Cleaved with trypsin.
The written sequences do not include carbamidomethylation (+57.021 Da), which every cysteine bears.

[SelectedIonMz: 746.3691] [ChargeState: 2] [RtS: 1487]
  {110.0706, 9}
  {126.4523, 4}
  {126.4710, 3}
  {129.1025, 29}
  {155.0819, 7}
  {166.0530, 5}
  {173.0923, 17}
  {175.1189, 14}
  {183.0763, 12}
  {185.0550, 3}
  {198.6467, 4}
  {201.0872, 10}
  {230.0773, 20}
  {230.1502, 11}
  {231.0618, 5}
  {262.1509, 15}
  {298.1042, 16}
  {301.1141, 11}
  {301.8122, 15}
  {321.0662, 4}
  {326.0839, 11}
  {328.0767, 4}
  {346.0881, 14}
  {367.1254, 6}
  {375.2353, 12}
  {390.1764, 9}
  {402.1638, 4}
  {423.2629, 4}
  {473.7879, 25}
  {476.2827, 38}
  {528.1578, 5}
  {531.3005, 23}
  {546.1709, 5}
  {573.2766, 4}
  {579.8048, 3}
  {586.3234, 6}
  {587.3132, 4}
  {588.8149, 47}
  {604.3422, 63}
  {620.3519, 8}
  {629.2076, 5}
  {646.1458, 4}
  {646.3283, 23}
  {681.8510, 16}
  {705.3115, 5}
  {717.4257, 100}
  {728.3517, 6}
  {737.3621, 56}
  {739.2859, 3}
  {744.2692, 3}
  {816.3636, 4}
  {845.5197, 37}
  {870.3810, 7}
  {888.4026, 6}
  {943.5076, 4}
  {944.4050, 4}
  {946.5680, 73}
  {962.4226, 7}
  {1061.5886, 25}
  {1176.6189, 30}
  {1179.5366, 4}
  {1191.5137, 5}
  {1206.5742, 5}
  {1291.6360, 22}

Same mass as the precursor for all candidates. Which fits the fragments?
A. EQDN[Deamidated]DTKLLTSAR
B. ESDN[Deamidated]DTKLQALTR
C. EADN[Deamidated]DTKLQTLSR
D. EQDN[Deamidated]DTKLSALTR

Answer: C
A count of matched b and y ions gives 2 for A, 2 for B, 19 for C and 2 for D.

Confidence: 99%
Peak labels: {"173.0923": "a(2)", "175.1189": "y(1)", "183.0763": "b(2)-H2O", "201.0872": "b(2)", "230.1502": "internal TK", "231.0618": "internal DN[Deamidated]", "262.1509": "y(2)", "298.1042": "b(3)-H2O", "346.0881": "internal DN[Deamidated]D", "375.2353": "y(3)", "423.2629": "y(7)²⁺", "473.7879": "y(8)²⁺", "476.2827": "y(4)", "528.1578": "b(5)-H2O", "531.3005": "y(9)²⁺", "546.1709": "b(5)", "579.8048": "y(10)-H2O²⁺", "587.3132": "y(5)-NH3", "588.8149": "y(10)²⁺", "604.3422": "y(5)", "629.2076": "b(6)-H2O", "646.3283": "y(11)²⁺", "681.8510": "y(12)²⁺", "717.4257": "y(6)", "737.3621": "prec-H2O²⁺", "845.5197": "y(7)", "870.3810": "b(8)-H2O", "888.4026": "b(8)", "946.5680": "y(8)", "1061.5886": "y(9)", "1176.6189": "y(10)"}